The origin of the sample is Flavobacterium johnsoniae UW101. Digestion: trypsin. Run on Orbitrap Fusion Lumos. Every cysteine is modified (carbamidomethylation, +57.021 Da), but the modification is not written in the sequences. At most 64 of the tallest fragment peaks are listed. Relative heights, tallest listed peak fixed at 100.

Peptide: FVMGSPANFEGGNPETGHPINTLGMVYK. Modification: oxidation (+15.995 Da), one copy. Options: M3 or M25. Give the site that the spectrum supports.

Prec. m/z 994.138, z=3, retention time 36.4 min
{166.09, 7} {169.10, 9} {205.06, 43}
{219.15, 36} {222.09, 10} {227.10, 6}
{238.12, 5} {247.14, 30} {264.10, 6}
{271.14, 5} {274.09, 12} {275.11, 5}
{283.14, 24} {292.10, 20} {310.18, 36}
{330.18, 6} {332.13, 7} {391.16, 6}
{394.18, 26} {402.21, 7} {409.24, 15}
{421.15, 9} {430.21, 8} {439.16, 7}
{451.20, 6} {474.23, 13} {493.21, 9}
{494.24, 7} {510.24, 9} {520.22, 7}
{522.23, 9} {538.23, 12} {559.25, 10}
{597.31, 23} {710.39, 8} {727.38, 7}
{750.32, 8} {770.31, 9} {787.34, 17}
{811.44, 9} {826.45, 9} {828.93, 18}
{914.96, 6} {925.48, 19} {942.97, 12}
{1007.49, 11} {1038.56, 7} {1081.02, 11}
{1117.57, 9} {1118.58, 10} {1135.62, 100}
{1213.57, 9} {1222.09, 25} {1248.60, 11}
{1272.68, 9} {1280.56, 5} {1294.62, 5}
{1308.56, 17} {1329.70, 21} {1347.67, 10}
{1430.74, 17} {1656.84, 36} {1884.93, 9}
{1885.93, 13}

The residue carrying it is M3: FVM(+15.99)GSPANFEGGNPETGHPINTLGMVYK. The ions b3 at 394.18, y10 at 1135.62 and y15 at 1656.84 fit M3 and not M25.

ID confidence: 99%
Identified fragments: int(PA) 169.10; int(M(+15.99)G) 205.06; a2 219.15; int(PE) 227.10; b2 247.14; int(M(+15.99)GS-18) 274.09; int(PAN) 283.14; int(M(+15.99)GS) 292.10; y2 310.18; b3-64 330.18; int(NFE) 391.16; b3 394.18; y3 409.24; int(PANF) 430.21; b4 451.20; b5-64 474.23; a5 510.24; b5-18 520.22; int(PETGH) 522.23; b5 538.23; int(PANFE) 559.25; y5 597.31; y6 710.39; y7 811.44; y15(2+) 828.93; y8 925.48; y18(2+) 942.97; y19(2+) 1007.49; y9 1038.56; y20(2+) 1081.02; y10-17 1118.58; y10 1135.62; y23-17(2+) 1213.57; y23(2+) 1222.09; y11 1272.68; y12 1329.70; y13 1430.74; y15 1656.84; y18 1884.93; y18 13C 1885.93